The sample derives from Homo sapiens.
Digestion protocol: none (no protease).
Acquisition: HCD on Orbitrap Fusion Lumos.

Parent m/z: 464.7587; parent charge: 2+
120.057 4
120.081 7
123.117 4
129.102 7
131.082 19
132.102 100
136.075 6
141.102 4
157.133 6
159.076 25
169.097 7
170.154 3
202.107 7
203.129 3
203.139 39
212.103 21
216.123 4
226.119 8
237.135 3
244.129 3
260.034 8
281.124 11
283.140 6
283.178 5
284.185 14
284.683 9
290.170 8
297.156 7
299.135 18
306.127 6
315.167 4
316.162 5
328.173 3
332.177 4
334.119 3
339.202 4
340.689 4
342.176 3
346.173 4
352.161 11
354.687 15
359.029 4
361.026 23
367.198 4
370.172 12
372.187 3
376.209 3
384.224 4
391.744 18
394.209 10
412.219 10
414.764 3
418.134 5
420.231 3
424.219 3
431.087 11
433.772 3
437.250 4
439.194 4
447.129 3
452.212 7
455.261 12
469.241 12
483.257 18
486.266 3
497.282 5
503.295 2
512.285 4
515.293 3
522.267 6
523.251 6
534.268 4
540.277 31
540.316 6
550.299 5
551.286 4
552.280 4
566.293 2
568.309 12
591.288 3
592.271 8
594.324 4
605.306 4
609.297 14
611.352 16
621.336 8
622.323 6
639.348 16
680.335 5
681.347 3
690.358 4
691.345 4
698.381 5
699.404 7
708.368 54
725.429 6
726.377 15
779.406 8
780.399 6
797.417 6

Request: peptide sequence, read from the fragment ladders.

The precursor appears at m/z 464.7587 with charge 2+; its neutral mass is 927.503 Da.

y fragments, read from the C-terminus, starting with one water and one proton (19.018):
y1 132.102: +113.084 = L/I
y2 203.139: +71.037 = A
y3 290.170: +87.031 = S
Mass difference, last y ion to MH+: 638.34 = unidentified residues

b-ion series, N-terminus onward, starting at 1.007 (a proton):
b2 169.097: +168.090 = a gap, perhaps A + P
b3 283.140: +114.043 = N
b4 370.172: +87.032 = S
b5 483.257: +113.085 = L/I
b6 540.277: +57.020 = G
b7 639.348: +99.071 = V
b8 726.377: +87.029 = S
b9 797.417: +71.040 = A
From the final b ion to the full peptide (MH+, water subtracted): 113.08 = L/I

Together the steps give {168.090}NSLGVSAL, with each open stretch written as its mass. I and L are not distinguished.

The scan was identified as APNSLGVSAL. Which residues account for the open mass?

168.090: AP, 168.090 by calculation
Whole peptide: calculated 927.503 Da, measured 927.503.

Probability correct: 0.99
Peak assignments: 132.102 [y(1)]; 203.139 [y(2)]; 290.170 [y(3)]; 169.097 [b(2)]; 283.140 [b(3)]; 370.172 [b(4)]; 483.257 [b(5)]; 540.277 [b(6)]; 639.348 [b(7)]; 726.377 [b(8)]; 797.417 [b(9)]; 352.161 [b(4)-H2O]; 522.267 [b(6)-H2O]; 523.251 [b(6)-NH3]; 621.336 [b(7)-H2O]; 622.323 [b(7)-NH3]; 708.368 [b(8)-H2O]; 779.406 [b(9)-H2O]; 141.102 [a(2)]; 342.176 [a(4)]; 455.261 [a(5)]; 512.285 [a(6)]; 611.352 [a(7)]; 698.381 [a(8)]; 131.082 [int. SA-CO]; 159.076 [int. SA]; 212.103 [int. PN]; 226.119 [int. GVS-H2O]; 244.129 [int. GVS]; 281.124 [int. PNS-H2O]; 297.156 [int. NSL-H2O]; 299.135 [int. PNS]; 315.167 [int. NSL]; 372.187 [int. NSLG]; 412.219 [int. PNSL]; 469.241 [int. PNSLG]; 568.309 [int. PNSLGV]